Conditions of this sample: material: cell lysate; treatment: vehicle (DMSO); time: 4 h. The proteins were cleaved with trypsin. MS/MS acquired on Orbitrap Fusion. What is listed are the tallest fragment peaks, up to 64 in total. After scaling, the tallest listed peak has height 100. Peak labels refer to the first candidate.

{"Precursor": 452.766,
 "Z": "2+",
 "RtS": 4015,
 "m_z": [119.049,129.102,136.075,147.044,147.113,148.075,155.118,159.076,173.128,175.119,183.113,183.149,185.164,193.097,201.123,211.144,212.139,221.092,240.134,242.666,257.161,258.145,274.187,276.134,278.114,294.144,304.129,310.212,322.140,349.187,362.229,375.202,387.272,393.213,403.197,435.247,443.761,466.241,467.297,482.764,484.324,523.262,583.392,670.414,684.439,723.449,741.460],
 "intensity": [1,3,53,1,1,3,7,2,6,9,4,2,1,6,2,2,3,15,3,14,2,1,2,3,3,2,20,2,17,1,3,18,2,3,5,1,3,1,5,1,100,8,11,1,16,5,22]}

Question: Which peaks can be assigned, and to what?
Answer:
* 175.119 = y1
* 274.187 = y2
* 387.272 = y3
* 484.324 = y4
* 242.666 = y4++
* 583.392 = y5
* 684.439 = y6
* 741.460 = y7
* 221.092 = b2
* 322.140 = b3
* 257.161 = y2-NH3
* 467.297 = y4-NH3
* 723.449 = y7-H2O
* 362.229 = y7-H2O++
* 304.129 = b3-H2O
* 403.197 = b4-H2O
* 193.097 = a2
* 294.144 = a3
* 443.761 = p-H2O++
* 159.076 = internal GT
* 173.128 = internal TV-CO
* 183.113 = internal TV-H2O
* 183.149 = internal PI-CO
* 201.123 = internal TV
* 211.144 = internal PI
* 240.134 = internal GTV-H2O
* 258.145 = internal GTV
* 310.212 = internal VPI
* 136.075 = immonium Y

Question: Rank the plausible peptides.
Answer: YGTVPIVR
Match confidence: confident
Not ruled out: none

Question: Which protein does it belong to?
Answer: Glycogen synthase (glgA, A0ABV2FST3, Enterocloster citroniae), residues 393 to 400 (other genes whose proteins hold it: 2).

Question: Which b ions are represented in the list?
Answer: b2 and b3.

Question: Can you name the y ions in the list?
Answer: y1, y2, y3, y4, y5, y6 and y7.

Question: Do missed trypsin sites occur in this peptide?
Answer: Missed sites: 0.